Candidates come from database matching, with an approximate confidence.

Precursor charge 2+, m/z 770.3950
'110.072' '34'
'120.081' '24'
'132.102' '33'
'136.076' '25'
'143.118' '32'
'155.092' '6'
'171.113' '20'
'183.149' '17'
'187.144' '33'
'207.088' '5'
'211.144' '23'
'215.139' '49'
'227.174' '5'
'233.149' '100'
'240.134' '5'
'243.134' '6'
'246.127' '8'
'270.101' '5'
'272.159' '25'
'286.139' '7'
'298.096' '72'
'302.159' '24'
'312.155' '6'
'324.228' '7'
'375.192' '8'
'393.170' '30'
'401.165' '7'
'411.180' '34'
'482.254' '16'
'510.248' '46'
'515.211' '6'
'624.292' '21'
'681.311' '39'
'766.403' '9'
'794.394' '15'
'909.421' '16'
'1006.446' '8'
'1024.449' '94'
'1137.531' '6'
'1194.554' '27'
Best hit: HC(+57.02)LVNGLDDIGITL
ID confidence: 99%
Close rivals: none in contention
Precursor mass error: -0.5 ppm; Explained intensity: 78%; Backbone bonds with an ion: 12 of 13; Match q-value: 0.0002; Source protein: 3-isopropylmalate dehydratase (LEU1, P07264); Cleavage: one end was not made by the enzyme
Fragment ions: {"immonium H": 110.072, "y1": 132.102, "internal GL-CO": 143.118, "internal GL": 171.113, "y2-H2O": 215.139, "y2": 233.149, "a2": 270.101, "internal GIT": 272.159, "internal GLD": 286.139, "b2": 298.096, "b3-H2O": 393.170, "internal GLDD": 401.165, "b3": 411.180, "a4": 482.254, "b4": 510.248, "b5": 624.292, "b6": 681.311, "a7": 766.403, "b7": 794.394, "b8": 909.421, "b9-H2O": 1006.446, "b9": 1024.449, "b10": 1137.531, "b11": 1194.554}

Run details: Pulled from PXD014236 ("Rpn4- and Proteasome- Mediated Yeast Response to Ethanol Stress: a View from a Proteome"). The sample material stems from Saccharomyces cerevisiae. Conditions of this sample: medium: YPD. Digestion of the proteins employed trypsin. For these measurements the instrument was Q Exactive HF.